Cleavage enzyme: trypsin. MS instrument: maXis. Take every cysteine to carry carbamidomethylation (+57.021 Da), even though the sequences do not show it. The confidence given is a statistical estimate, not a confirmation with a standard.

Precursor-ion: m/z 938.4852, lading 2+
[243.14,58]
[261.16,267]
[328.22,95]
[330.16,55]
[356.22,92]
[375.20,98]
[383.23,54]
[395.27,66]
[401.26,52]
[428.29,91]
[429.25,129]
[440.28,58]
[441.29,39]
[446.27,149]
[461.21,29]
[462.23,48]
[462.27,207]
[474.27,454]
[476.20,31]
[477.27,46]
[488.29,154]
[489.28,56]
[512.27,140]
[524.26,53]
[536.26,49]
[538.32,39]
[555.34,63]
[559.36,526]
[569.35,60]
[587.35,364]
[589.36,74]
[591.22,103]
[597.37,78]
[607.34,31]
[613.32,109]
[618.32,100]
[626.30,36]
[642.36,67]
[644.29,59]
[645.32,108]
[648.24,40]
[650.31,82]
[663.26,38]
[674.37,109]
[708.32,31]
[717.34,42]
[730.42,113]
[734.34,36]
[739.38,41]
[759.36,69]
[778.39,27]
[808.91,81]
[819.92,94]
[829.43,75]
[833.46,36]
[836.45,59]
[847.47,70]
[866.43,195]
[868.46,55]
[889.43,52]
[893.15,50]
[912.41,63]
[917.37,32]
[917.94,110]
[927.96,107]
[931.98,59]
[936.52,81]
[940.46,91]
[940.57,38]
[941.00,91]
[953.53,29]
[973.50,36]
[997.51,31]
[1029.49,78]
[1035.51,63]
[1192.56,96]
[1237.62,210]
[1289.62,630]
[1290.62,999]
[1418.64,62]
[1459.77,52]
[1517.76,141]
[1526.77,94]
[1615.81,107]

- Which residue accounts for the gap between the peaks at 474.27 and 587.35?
  The gap comes to 113.08. The residue that fits is leucine or isoleucine (L/I), residue mass 113.08.

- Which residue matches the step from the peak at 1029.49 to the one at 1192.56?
  The residue matching the gap of 163.07 is tyrosine (Y), residue mass 163.06.

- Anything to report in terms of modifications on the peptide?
  The answer is no.

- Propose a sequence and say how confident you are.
  IFVGGLPYYFTESQVR
Conf.: 99%

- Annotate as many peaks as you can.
  b2	261.16
a5	446.27
b5	474.27
y4	489.28
a6	559.36
b6-H2O	569.35
b6	587.35
y5	618.32
y10^2	645.32
b8	847.47
y7	866.43
y8	1029.49
y9	1192.56
y10	1289.62
y14	1615.81

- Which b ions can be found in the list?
  b2, b5, b6 and b8.

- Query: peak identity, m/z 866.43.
  At m/z 866.43: y7, corresponding to the last 7 residues (FTESQVR), charge 1+.